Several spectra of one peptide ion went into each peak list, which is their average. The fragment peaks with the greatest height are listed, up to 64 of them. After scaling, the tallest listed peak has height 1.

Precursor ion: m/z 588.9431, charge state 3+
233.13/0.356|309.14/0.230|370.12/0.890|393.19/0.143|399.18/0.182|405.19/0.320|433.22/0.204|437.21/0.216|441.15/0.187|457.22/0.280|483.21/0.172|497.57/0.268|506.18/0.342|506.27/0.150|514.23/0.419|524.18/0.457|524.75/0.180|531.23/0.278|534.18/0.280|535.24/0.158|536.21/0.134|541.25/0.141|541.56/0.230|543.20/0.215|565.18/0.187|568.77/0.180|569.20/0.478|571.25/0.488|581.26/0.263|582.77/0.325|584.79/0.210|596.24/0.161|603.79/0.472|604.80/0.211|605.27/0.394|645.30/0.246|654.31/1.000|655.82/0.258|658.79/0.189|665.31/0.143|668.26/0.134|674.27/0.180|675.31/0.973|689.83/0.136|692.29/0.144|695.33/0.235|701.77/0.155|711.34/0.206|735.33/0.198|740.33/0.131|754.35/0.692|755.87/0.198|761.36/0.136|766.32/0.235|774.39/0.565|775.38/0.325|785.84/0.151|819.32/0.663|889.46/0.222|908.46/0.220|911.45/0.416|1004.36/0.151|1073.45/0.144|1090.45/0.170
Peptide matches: {"QEEATASHHVGGVDEAK": 0.99}
Modified residues: none | Elemental formula: C72H113N23O29 | Calculated mass: 1763.8075 Da | Cleavages seen: 8 of 16 | Order not shown by the fragments: Q1-E2, A6-S7, G11-K17
Peaks accounted for:
- 654.31: y13²⁺
- 675.31: y7
- 370.12: b3-NH3
- 754.35: y15²⁺
- 774.39: y8
- 603.79: y12²⁺
- 911.45: y9
- 645.30: y13-H2O²⁺
- 441.15: b4-NH3
- 524.75: y10²⁺
- 1073.45: b10-NH3
- 689.83: y14²⁺

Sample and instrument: Organism: Zea mays. Fragmentation was carried out by CID.